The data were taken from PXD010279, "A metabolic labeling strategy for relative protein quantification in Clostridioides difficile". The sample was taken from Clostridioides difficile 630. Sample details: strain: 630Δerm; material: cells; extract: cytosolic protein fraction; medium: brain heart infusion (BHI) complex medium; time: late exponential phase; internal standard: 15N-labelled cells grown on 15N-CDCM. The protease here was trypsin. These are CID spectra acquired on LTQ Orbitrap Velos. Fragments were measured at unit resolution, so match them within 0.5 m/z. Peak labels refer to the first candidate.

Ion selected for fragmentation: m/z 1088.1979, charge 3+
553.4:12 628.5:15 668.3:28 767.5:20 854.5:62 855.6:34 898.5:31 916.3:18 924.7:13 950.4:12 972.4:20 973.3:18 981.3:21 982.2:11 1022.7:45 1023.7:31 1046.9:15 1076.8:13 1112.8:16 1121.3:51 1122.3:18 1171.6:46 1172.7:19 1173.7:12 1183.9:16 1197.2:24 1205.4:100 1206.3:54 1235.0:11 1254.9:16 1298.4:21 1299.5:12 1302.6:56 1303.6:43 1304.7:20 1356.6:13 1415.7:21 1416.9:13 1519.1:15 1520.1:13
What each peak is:
ion	m/z
y4	553.4
y5	668.3
y6	767.5
b8	854.5
b8 13C	855.6
y7	898.5
b18^2+	924.7
b19^2+	981.3
b10	1022.7
b10 13C	1023.7
b20^2+	1046.9
y19^2+	1121.3
y9	1171.6
y9 13C	1172.7
y21^2+	1205.4
y22^2+	1254.9
b24^2+	1298.4
y10	1302.6
y10 13C	1303.6
y11	1415.7
y11 13C	1416.9
y27^2+	1519.1
Call: LIGEKVDVPAPDVNTNGQIMSWMVDEYNK
Confidence: 0.90
Mods: none; Explained intensity: 69%; Bonds covered: 11 of 28